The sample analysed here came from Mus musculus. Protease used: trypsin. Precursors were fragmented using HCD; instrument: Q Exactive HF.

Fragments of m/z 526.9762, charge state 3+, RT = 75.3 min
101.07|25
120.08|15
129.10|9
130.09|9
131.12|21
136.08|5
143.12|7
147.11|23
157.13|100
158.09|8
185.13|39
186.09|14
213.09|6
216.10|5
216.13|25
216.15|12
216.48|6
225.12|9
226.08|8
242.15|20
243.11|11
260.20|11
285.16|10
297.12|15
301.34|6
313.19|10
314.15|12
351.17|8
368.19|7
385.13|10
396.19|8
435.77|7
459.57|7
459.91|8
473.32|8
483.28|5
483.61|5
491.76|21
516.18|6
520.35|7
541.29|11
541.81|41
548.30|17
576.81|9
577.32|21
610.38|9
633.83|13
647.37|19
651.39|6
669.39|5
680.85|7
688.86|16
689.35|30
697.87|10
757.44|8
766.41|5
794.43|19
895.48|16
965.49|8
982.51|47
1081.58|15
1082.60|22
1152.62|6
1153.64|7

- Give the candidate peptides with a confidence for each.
  LQALAPDLFHGLRK, probability 99%

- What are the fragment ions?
  Imm-Q 101.07, Imm-F 120.08, y1-H2O+ 129.10, y1-NH3+ 130.09, y1+ 147.11, b2-NH3+ 225.12, b2+ 242.15, b3+ 313.19, y7++ 435.77, y4+ 473.32, y9++ 541.81, y10++ 577.32, y5+ 610.38, y12++ 669.39, y6+ 757.44, y9+ 1082.60, y10+ 1153.64
Probably co-isolated: ALQNAVSTFVNRMK [z=3] - b2+ 185.13, y4+ 548.30, y5+ 647.37, y6+ 794.43, y7+ 895.48, y8+ 982.51, y9+ 1081.58, y10+ 1152.62